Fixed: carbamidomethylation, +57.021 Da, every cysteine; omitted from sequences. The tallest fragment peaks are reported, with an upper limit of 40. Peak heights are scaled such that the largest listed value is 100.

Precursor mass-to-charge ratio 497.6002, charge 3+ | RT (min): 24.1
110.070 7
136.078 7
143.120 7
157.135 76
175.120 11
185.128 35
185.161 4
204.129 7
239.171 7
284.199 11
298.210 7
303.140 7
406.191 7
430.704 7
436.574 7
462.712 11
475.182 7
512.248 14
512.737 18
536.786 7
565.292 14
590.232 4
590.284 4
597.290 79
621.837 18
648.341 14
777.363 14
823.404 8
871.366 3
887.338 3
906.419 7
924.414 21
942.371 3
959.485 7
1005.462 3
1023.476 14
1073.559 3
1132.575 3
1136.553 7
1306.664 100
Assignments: 175.120 = y1 +R, 648.341 = y5, 777.363 = y6 +E, 924.414 = y7 +M(ox), 462.712 = y7²⁺, 1023.476 = y8 +V, 512.248 = y8²⁺, 1136.553 = y9 +L, 597.290 = y10²⁺ +G, 1306.664 = y11 +I, 185.128 = b2 +AI, 298.210 = b3 +I, 959.485 = y8-CH4SO, 1005.462 = y8-H2O, 565.292 = y10-CH4SO²⁺, 157.135 = a2, 284.199 = internal-IIG
Ranked matches:
* AIIGLVM(ox)EDKTER [99%]
Mods: oxidation on M7 | Precursor error: -1.5 ppm | Intensity explained: 74% | Cleavages seen: 8 of 12 | Protein match: Sucrose-binding protein-like (LOC101499776, A0A1S2XVJ8) | Protein's organism: Cicer arietinum

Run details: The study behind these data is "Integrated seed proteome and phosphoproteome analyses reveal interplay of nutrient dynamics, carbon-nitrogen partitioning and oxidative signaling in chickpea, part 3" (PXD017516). The analysed material came from Cicer arietinum. Recorded for this sample: material: seed; extract: TiO2 phosphopeptide enrichment. Digestion of the proteins employed trypsin. Data acquired on TripleTOF 6600.